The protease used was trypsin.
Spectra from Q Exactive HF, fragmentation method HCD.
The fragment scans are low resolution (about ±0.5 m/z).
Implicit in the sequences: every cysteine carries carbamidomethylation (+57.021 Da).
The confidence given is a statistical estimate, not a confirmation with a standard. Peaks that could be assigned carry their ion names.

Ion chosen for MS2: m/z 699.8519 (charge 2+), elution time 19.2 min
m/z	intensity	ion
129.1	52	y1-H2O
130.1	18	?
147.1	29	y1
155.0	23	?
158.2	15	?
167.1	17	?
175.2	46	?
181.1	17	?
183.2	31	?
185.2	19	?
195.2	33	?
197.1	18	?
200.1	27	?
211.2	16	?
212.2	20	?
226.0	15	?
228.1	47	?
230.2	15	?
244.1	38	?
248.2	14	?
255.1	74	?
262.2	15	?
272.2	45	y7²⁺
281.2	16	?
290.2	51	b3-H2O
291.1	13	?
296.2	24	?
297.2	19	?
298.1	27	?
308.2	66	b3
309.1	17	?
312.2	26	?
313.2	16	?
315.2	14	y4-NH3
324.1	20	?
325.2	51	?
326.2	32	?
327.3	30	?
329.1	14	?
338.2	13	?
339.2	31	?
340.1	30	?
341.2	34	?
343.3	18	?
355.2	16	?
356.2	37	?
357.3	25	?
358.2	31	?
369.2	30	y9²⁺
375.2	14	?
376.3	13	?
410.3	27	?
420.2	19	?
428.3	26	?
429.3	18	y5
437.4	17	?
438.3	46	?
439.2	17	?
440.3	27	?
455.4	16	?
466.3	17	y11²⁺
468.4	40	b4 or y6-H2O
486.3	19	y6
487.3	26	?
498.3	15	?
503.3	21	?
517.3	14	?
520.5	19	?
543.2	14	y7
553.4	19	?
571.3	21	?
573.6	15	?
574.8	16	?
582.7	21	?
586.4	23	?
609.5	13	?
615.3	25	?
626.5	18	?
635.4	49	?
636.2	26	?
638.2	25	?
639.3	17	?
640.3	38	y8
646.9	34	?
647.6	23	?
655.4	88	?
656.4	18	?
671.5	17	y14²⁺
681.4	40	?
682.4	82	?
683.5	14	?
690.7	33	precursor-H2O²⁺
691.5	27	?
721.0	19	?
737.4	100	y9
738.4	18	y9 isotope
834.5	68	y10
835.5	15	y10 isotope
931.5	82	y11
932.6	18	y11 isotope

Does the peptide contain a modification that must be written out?
Nope.

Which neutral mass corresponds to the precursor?
1397.689 Da = 2 × (m/z − 1.00728).

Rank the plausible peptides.
#1 GLHCPPPPGGPGAGK (99%)

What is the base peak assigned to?
Peak at m/z 737.4, assigned y9: the last 9 residues (PPGGPGAGK), charge 1+.

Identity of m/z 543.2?
Assignment for m/z 543.2: y7, i.e. the last 7 residues (GGPGAGK), charge 1+.

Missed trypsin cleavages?
Missed cleavages: none.